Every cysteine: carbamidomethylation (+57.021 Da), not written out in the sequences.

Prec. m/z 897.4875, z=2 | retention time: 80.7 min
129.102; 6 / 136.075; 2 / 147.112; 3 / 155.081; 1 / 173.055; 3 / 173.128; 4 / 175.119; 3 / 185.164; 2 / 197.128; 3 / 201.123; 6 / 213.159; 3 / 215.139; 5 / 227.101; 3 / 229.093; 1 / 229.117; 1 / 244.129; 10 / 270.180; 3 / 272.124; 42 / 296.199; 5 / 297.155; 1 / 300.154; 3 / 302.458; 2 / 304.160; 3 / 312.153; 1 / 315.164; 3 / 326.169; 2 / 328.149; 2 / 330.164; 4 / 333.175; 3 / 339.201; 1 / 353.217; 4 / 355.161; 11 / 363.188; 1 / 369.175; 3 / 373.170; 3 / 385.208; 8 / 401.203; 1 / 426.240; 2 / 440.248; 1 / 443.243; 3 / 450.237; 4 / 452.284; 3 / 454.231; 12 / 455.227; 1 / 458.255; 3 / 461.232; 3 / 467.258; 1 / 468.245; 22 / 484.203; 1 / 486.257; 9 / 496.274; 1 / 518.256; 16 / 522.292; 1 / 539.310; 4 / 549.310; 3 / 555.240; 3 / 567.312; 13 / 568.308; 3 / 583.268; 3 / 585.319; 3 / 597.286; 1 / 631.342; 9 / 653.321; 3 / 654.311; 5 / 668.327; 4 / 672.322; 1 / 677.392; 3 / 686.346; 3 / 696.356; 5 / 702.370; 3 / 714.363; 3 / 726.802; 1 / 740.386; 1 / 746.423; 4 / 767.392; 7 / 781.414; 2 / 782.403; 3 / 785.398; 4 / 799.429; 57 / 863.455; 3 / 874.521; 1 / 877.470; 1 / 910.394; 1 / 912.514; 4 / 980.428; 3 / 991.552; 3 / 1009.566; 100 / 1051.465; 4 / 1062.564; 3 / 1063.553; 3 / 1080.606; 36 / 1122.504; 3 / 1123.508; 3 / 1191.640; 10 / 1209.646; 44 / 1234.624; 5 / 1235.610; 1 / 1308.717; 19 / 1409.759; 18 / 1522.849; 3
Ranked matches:
* DGVLTVEAPLPALGQGEK, probability 99%
PTMs: none | Molecular formula: C79H132N20O27 | Calculated mass: 1792.9571 Da | Precursor error: +1.9 ppm | Explained intensity: 77% | From protein: SHSP domain-containing protein (100118750, A0A7M7LVB7) | Organism: Nasonia vitripennis | Residues whose order the peaks leave open: D1-G2, G16-E17
What each peak is:
| m/z | ion |
|---|---|
| 129.102 | y1-H2O |
| 147.112 | y1 |
| 173.055 | b2 |
| 173.128 | int. TV-CO |
| 185.164 | int. VL-CO |
| 197.128 | int. LT-H2O |
| 201.123 | int. TV |
| 213.159 | int. VL |
| 215.139 | int. LT |
| 229.117 | int. VE |
| 244.129 | a3 |
| 270.180 | int. GVL |
| 272.124 | b3 |
| 300.154 | int. VEA |
| 312.153 | int. TVE-H2O |
| 315.164 | y3-H2O |
| 330.164 | int. TVE |
| 333.175 | y3 |
| 339.201 | int. PALG |
| 385.208 | b4 |
| 401.203 | int. TVEA |
| 461.232 | y4 |
| 467.258 | int. PALGQ |
| 468.245 | b5-H2O |
| 486.257 | b5 |
| 496.274 | y10-H2O 2+ |
| 518.256 | y5 |
| 567.312 | b6-H2O |
| 585.319 | b6 |
| 631.342 | y6 |
| 696.356 | b7-H2O |
| 702.370 | y7 |
| 714.363 | b7 |
| 767.392 | b8-H2O |
| 781.414 | y8-H2O |
| 782.403 | y8-NH3 |
| 785.398 | b8 |
| 799.429 | y8 |
| 912.514 | y9 |
| 991.552 | y10-H2O |
| 1009.566 | y10 |
| 1080.606 | y11 |
| 1191.640 | y12-H2O |
| 1209.646 | y12 |
| 1308.717 | y13 |
| 1409.759 | y14 |
| 1522.849 | y15 |

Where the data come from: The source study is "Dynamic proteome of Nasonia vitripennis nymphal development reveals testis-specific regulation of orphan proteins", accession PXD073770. In terms of species, the sample is from Nasonia vitripennis. Digestion was done with trypsin. Which instrument? Q Exactive HF.